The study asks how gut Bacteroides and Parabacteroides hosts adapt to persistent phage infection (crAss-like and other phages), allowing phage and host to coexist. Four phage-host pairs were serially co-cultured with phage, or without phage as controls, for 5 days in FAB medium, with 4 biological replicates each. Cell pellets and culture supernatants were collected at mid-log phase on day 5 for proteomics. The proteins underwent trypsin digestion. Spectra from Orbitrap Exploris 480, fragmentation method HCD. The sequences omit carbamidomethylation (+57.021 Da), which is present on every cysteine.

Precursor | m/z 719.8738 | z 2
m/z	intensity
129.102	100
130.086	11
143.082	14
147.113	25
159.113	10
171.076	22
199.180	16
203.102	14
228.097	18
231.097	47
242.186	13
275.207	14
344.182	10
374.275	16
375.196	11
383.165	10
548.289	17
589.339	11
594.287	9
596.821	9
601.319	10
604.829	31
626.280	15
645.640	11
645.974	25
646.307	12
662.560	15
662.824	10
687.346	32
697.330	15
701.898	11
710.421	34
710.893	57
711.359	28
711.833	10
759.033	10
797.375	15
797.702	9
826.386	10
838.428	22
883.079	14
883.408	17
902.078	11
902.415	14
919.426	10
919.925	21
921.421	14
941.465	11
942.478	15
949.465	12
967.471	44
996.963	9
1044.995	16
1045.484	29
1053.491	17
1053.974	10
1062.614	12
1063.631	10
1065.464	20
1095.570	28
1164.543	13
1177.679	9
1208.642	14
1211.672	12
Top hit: TEIKEGYEDVKK (confidence 99%)
PTMs: none; Formula: C63H103N15O23; Theoretical neutral mass: 1437.7351 Da; Matched intensity: 41%; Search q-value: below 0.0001; Stretches of unproven order: T1-E2, G6-D9
Matched peaks: y1 at 147.11, y2 at 275.21, y3 at 374.28, y7 at 838.43, y8 at 967.47, y9 at 1095.57, y9 2+ at 548.29, y10 at 1208.64, y10 2+ at 604.83, b2 at 231.10, b3 at 344.18, b5 at 601.32, b9 at 1065.46, b10 at 1164.54, y1-H2O at 129.10, y1-NH3 at 130.09, y8-H2O at 949.47, a2 at 203.10, prec-NH3 2+ at 711.36